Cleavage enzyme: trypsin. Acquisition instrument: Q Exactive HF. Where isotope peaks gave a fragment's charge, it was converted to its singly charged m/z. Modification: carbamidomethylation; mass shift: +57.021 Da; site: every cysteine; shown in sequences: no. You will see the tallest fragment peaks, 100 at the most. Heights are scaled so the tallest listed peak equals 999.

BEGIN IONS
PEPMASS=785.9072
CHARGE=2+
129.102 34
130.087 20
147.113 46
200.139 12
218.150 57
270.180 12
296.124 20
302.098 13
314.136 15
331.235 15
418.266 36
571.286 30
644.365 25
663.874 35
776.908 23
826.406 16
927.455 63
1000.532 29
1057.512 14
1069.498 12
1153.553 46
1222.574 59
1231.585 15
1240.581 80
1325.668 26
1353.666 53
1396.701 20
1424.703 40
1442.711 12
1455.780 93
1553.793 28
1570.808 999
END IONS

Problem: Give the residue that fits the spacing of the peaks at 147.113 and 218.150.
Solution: Between the peaks lies a gap of 71.037, matching alanine (A), for which the residue mass is 71.037.

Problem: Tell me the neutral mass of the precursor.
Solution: (m/z − 1.00728) × 2 = 1569.800 Da.

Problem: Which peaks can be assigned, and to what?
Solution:
147.113: y1
218.150: y2
331.235: y3
418.266: y4
644.365: y6
1000.532: y10
663.874: y13++
1455.780: y14
302.098: b3
571.286: b5
826.406: b8
927.455: b9
1153.553: b11
1240.581: b12
1353.666: b13
1424.703: b14
129.102: y1-H2O
130.087: y1-NH3
200.139: y2-H2O
1222.574: b12-H2O
1325.668: a13
1396.701: a14
776.908: parent-H2O++
1570.808: parent
296.124: internal PES-H2O
314.136: internal PES

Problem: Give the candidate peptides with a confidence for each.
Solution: {"DEGIRPGTTPESLAK": "99%"}

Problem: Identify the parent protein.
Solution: 3-ketoacyl-CoA thiolase (SMACR_07268, A0A8S8ZS70), residues 237 to 251.

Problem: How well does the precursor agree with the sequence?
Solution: The calculated m/z comes out at 785.9072, for an error of 0.0 ppm.

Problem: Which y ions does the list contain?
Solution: y1, y2, y3, y4, y6, y10, y13 and y14.